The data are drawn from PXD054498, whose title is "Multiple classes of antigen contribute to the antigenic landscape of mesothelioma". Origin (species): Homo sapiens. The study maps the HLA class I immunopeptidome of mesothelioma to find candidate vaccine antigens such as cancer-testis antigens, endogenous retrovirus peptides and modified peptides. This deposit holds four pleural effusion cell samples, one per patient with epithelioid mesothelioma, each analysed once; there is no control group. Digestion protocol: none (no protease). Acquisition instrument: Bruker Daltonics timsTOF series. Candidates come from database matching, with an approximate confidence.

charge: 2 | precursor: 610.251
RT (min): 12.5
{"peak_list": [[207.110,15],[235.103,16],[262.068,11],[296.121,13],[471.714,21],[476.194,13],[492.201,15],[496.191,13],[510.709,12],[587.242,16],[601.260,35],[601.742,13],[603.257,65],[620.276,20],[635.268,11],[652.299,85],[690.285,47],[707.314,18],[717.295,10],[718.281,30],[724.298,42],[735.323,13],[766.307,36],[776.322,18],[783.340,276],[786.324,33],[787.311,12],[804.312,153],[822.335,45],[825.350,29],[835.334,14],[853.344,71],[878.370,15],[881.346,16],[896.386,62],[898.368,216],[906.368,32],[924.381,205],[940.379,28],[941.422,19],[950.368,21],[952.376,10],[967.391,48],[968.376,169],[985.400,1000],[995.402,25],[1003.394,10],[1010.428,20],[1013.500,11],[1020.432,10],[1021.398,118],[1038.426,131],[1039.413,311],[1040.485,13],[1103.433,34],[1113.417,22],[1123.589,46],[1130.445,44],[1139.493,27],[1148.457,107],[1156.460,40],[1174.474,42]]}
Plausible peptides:
* AYSDMREANY (prob. 99%)
Mods: none
Elemental formula: C51H74N14O19S
Calculated monoisotopic mass: 1218.4975 Da
Matched intensity: 69%
Measured neutral mass: 1218.487 Da
Stretches of unproven order: none
Marked peaks:
* 207.110 = a2
* 235.103 = b2
* 296.121 = y2
* 496.191 = y4
* 510.709 = b9-H2O²⁺
* 601.742 = parent-NH3²⁺
* 635.268 = y5-NH3
* 652.299 = y5
* 724.298 = b6
* 766.307 = y6-NH3
* 783.340 = y6
* 825.350 = a7
* 835.334 = b7-H2O
* 853.344 = b7
* 881.346 = y7-NH3
* 896.386 = a8
* 898.368 = y7
* 906.368 = b8-H2O
* 924.381 = b8
* 967.391 = y8-H2O
* 968.376 = y8-NH3
* 985.400 = y8
* 1010.428 = a9
* 1021.398 = b9-NH3
* 1038.426 = b9
* 1130.445 = y9-H2O
* 1148.457 = y9